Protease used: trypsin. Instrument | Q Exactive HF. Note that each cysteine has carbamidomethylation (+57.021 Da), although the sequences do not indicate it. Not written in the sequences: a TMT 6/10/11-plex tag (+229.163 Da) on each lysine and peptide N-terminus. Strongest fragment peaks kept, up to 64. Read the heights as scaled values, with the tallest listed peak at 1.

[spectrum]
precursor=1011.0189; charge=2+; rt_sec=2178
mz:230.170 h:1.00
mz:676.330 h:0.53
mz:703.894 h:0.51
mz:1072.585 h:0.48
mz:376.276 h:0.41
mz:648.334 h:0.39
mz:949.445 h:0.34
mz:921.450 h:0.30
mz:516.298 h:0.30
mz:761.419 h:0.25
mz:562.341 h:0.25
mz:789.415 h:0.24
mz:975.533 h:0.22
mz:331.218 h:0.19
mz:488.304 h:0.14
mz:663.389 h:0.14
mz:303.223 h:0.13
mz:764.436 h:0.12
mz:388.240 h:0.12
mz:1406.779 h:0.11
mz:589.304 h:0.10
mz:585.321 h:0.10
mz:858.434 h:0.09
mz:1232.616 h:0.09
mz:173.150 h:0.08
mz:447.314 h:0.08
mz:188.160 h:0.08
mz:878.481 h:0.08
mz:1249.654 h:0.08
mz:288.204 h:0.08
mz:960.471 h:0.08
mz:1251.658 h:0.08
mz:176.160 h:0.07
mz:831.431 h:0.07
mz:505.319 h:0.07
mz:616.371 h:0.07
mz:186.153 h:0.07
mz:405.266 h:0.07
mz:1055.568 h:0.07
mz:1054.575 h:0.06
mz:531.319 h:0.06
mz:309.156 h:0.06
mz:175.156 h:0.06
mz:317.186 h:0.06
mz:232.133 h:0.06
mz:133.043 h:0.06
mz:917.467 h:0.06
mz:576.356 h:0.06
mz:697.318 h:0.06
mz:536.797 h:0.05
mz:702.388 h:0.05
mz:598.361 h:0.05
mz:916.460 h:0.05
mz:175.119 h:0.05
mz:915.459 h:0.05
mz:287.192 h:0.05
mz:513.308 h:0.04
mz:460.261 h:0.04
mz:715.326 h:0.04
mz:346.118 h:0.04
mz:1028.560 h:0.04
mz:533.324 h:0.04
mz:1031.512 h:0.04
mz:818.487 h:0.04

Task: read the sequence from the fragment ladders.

Precursor m/z 1011.0189, charge 2+, neutral mass 2020.023 Da.

y series (read from the C-terminus; start 19.018, water plus a proton):
y1 376.276: +357.258 = K(+229.16)
y2 505.319: +129.043 = E
y3 562.341: +57.022 = G
y4 663.389: +101.048 = T
y5 764.436: +101.047 = T
y6 878.481: +114.045 = N
y7 975.533: +97.052 = P
y8 1072.585: +97.052 = P
y9 1232.616: +160.031 = C(+57.02)
Delta (MH+ - last y): 788.41 = a gap, left open

The b ions, taken from the N-terminus, build up from a proton (1.007):
b1 331.218: +330.211 = T with the terminal +229.16
b2 388.240: +57.022 = G
b3 516.298: +128.058 = Q
b4 676.330: +160.032 = C(+57.02)
b5 789.415: +113.085 = L/I
b6 949.445: +160.030 = C(+57.02)

The matched sequence, TGQCICPPNTTGEK, has a theoretical mass of 2020.012 Da. Telling L from I takes more than these masses.

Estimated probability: 0.99
Ions assigned: 133.043 (imm(C(cam))), 230.170 (whole tag), 303.223 (a1), 309.156 (int(PPN)), 331.218 (b1), 346.118 (int(GQC)), 376.276 (y1), 388.240 (b2), 488.304 (a3), 505.319 (y2), 516.298 (b3), 536.797 (y8^2+), 562.341 (y3), 648.334 (a4), 663.389 (y4), 676.330 (b4), 761.419 (a5), 764.436 (y5), 789.415 (b5), 878.481 (y6), 921.450 (a6), 949.445 (b6), 975.533 (y7), 1054.575 (y8-H2O), 1055.568 (y8-NH3), 1072.585 (y8), 1232.616 (y9)